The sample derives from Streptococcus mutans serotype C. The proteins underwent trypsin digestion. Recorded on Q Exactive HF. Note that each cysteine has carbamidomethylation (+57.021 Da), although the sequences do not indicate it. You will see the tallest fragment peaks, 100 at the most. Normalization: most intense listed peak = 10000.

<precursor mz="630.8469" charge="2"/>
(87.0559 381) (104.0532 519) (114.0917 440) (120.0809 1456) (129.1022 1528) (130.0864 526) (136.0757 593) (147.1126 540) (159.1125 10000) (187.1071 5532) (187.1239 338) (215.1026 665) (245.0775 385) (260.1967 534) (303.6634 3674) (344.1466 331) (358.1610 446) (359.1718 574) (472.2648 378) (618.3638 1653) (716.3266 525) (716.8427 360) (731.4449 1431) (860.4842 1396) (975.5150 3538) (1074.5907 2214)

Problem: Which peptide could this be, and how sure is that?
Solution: SVVDELMNLIK
P(correct): 0.99
Could also be: none

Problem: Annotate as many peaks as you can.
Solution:
87.0559,Imm-N
104.0532,Imm-M
129.1022,y1-18
130.0864,y1-17
147.1126,y1
159.1125,a2
187.1071,b2
215.1026,int VD
245.0775,int DE
260.1967,y2
344.1466,int VDE
358.1610,int DEL
359.1718,int LMN
618.3638,y5
731.4449,y6
860.4842,y7
975.5150,y8
1074.5907,y9

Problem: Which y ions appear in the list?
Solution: y1, y2, y5, y6, y7, y8 and y9.

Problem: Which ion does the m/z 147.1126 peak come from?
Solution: m/z 147.1126 is identified as y1, representing the last residue (K), charge 1+.

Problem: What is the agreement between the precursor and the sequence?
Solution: Against the calculated m/z of 630.8470, the error is -0.2 ppm.

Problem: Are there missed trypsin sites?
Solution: There are none.